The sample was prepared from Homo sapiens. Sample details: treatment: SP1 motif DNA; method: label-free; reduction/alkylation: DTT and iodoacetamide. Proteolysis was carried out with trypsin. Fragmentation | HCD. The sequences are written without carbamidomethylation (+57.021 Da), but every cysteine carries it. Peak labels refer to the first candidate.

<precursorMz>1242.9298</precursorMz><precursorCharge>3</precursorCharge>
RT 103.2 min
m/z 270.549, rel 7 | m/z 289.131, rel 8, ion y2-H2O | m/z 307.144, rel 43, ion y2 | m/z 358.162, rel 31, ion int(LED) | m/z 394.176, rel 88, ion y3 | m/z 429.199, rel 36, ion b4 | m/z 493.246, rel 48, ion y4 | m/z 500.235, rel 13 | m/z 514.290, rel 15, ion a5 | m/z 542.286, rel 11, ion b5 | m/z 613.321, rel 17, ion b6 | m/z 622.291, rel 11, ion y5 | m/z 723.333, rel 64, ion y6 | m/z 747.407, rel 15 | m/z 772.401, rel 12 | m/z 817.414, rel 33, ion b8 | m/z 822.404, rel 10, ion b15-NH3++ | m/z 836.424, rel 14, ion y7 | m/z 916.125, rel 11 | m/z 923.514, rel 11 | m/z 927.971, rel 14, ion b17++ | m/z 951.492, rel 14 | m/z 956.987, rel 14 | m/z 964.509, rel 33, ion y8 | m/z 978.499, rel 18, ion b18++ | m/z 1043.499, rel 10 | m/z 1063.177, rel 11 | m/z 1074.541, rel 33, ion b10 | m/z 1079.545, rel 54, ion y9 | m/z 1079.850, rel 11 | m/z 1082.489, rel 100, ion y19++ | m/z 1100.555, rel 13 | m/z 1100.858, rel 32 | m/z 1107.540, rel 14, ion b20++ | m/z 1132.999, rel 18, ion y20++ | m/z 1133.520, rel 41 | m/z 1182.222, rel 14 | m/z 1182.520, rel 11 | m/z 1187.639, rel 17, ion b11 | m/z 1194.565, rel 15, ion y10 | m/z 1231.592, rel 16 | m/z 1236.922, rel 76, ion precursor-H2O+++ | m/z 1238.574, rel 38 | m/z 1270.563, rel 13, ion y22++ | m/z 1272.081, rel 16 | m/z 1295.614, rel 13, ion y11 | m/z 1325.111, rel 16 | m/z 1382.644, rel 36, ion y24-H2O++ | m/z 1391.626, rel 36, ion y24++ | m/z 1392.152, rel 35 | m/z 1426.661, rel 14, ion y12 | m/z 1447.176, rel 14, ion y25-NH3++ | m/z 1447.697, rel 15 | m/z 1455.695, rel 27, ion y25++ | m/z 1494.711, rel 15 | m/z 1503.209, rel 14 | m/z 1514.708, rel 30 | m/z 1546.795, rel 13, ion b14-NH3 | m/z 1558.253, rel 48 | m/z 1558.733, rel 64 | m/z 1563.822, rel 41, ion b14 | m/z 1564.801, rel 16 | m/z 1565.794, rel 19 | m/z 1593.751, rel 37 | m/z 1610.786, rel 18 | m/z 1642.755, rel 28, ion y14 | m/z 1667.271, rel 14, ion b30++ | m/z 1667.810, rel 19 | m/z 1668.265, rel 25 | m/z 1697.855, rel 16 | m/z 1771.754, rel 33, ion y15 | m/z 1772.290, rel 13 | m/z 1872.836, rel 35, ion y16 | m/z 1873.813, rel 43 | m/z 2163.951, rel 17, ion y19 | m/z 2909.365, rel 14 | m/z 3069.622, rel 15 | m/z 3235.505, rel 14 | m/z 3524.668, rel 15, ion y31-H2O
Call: ALEDLAGFKELFQTPGHTEESMTDDKITEVSCK, probability 0.99
Modifications: only the fixed ones; Precursor error: +6.3 ppm; Precursor neutral mass: 3725.768 Da; Residues whose order the peaks leave open: A1-D4, G7-F8, F12-Q13, P15-H17, C32-K33